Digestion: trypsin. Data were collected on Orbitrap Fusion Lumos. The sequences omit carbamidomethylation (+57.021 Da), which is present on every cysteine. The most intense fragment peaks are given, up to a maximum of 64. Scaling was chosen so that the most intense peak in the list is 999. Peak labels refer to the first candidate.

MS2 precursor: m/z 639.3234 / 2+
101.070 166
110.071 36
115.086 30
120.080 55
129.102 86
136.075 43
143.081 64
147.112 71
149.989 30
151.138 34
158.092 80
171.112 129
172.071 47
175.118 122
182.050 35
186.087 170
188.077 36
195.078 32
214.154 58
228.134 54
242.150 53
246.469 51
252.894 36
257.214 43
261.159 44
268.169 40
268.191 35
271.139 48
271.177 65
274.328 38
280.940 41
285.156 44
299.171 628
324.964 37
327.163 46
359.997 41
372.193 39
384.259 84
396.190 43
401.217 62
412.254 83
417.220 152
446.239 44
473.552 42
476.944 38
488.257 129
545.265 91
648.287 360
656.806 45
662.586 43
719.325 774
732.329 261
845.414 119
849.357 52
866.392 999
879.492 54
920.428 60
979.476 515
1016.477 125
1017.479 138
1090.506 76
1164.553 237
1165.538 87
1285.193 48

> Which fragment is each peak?
175.118  y1
417.220  y4
488.257  y5
648.287  y6
719.325  y7
866.392  y8
979.476  y9
1164.553  y11
171.112  b2
299.171  b3
412.254  b4
158.092  y1-NH3
1090.506  y10-NH3
271.177  a3
384.259  a4
186.087  internal-GQ
214.154  internal-QL-CO
242.150  internal-QL
261.159  internal-LF
446.239  internal-GQLF
101.070  Q immonium
120.080  F immonium

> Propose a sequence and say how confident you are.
{"IGQLFACAGANR": 0.99}

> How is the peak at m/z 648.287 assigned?
The peak at m/z 648.287 comes from y6, that is, the last 6 residues (CAGANR), charge 1+.